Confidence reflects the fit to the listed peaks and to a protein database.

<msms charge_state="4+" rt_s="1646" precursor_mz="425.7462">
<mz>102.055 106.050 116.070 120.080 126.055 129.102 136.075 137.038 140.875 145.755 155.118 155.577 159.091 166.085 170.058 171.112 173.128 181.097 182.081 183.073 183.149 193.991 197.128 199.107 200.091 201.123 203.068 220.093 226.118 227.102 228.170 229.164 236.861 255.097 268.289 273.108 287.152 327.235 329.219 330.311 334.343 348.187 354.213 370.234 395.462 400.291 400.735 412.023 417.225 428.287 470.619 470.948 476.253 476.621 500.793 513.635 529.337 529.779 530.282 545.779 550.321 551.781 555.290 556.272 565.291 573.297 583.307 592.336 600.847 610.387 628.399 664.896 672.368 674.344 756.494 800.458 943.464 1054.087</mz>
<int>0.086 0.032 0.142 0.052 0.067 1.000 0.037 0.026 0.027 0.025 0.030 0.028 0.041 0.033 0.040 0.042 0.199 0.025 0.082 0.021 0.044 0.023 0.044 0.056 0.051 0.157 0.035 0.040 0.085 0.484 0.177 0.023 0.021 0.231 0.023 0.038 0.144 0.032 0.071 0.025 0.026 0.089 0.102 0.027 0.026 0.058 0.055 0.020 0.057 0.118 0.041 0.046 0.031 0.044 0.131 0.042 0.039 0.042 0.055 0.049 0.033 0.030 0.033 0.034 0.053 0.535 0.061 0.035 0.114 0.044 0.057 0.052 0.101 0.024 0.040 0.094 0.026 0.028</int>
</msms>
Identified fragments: 106.050 y1 +S | 220.093 y2 +N | 348.187 y3 +K | 476.253 y4 +Q | 573.297 y5 +P | 287.152 y5++ | 672.368 y6 +V | 800.458 y7 +K | 400.735 y7++ | 500.793 y9++ +TV | 550.321 y10++ +V | 600.847 y11++ +T | 664.896 y12++ +K | 476.621 y13+++ +V | 273.108 b2 +(ac)-TE | 203.068 y2-NH3 | 166.085 y3-NH3++ | 555.290 y5-H2O | 556.272 y5-NH3 | 592.336 y11-NH3++ | 255.097 b2-H2O | 583.307 b5-H2O | 116.070 a1 | 329.219 int VKT | 354.213 int PQK | 428.287 int VKTV | 102.055 Imm-E
Top candidate: (ac)-TEVKTVTVKVPQKNS, firm
Elemental formula: C74H130N20O25; Monoisotopic mass: 1698.9516 Da; Error: +2.4 ppm; Source protein: Aldehyde dehydrogenase, mitochondrial (ALDH2, P05091); Order taken from the database: T1-E2, T7-V8

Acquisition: organism=Homo sapiens. Fragmentation by HCD.